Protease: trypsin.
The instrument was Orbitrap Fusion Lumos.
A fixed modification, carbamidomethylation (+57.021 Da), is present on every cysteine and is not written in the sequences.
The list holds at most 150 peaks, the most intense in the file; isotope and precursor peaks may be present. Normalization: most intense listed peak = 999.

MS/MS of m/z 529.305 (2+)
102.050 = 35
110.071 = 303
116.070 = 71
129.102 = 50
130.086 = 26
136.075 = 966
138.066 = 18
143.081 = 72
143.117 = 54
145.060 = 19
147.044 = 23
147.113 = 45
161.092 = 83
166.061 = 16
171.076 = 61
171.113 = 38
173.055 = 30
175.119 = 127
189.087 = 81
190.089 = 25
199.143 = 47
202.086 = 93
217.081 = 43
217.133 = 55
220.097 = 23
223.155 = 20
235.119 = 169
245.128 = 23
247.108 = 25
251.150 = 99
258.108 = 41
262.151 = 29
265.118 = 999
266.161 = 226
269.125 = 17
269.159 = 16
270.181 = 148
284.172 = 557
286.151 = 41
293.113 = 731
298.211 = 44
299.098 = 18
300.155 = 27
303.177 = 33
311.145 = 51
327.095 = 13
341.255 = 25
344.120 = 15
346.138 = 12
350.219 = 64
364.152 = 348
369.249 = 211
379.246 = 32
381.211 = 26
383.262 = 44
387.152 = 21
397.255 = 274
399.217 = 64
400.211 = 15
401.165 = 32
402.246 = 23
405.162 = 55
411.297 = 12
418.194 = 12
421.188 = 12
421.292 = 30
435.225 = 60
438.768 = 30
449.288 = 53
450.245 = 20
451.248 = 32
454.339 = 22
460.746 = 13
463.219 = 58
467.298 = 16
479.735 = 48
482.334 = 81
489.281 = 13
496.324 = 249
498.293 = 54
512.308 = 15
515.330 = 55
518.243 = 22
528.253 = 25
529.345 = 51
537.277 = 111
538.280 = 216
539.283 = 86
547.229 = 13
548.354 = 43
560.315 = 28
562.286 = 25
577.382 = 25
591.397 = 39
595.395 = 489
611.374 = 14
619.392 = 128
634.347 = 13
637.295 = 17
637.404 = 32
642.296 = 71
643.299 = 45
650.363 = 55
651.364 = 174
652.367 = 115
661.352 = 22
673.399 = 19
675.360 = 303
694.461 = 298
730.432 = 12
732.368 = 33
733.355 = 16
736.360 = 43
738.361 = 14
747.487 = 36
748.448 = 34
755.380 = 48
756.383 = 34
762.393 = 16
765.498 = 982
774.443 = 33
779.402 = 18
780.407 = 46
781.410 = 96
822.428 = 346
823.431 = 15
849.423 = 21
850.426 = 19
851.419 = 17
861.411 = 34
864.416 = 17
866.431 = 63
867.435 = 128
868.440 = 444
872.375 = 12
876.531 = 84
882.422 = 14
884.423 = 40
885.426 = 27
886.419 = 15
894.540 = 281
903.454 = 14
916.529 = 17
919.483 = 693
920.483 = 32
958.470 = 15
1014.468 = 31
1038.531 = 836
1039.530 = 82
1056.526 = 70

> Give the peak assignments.
147.113 -> y1 | 284.172 -> y2 | 397.255 -> y3 | 496.324 -> y4 | 595.395 -> y5 | 694.461 -> y6 | 765.498 -> y7 | 894.540 -> y8 | 293.113 -> b2 | 364.152 -> b3 | 463.219 -> b4 | 562.286 -> b5 | 661.352 -> b6 | 774.443 -> b7 | 129.102 -> y1-H2O | 130.086 -> y1-NH3 | 266.161 -> y2-H2O | 379.246 -> y3-H2O | 876.531 -> y8-H2O | 438.768 -> y8-H2O++ | 346.138 -> b3-H2O | 265.118 -> a2 | 435.225 -> a4 | 143.117 -> internal AV-CO | 171.113 -> internal AV | 199.143 -> internal VV | 223.155 -> internal IH-CO | 251.150 -> internal IH | 270.181 -> internal AVV | 298.211 -> internal VVV | 300.155 -> internal EAV | 350.219 -> internal VIH | 369.249 -> internal AVVV | 411.297 -> internal VVVI | 449.288 -> internal VVIH | 110.071 -> immonium H | 136.075 -> immonium Y

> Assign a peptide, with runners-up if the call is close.
YEAVVVIHK
How sure: 99%
Apparently also in the isolation window: STSEISFQR [z=2] - 175.119 -> y1 | 189.087 -> b2 | 303.177 -> y2 | 405.162 -> b4 | 450.245 -> y3 | 518.243 -> b5 | 537.277 -> y4 | 650.363 -> y5 | 779.402 -> y6 | 866.431 -> y7